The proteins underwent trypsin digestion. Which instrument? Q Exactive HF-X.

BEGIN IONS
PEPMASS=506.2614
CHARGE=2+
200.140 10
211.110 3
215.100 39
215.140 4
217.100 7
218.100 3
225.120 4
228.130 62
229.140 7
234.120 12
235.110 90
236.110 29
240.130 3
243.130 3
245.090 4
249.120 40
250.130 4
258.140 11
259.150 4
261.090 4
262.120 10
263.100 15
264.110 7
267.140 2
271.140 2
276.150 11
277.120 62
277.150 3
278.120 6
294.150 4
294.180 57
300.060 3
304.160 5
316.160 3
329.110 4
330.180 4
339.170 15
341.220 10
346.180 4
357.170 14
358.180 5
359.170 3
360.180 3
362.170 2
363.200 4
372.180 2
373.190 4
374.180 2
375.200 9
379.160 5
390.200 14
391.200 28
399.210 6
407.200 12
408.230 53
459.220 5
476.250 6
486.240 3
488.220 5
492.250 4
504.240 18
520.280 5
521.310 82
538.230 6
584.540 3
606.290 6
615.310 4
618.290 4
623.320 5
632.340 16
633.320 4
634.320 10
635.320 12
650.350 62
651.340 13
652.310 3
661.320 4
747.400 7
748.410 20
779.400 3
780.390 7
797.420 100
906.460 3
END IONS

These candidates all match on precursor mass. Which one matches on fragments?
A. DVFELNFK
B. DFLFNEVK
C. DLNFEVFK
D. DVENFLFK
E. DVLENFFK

Answer: A (DVFELNFK). Matching the b and y ions to the spectrum gives 8 for A, 1 for B, 1 for C, 4 for D and 4 for E.

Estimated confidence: firm
Labelled peaks:
y2 294.180
y3 408.230
y4 521.310
y5 650.350
y6 797.420
y6(2+) 399.210
b2 215.100
b3 362.170
y2-NH3 277.150
y3-NH3 391.200
y5-H2O 632.340
y5-NH3 633.320
y6-H2O 779.400
y6-NH3 780.390
internal-NF 262.120
internal-FE 277.120
internal-LNF 375.200
internal-FEL 390.200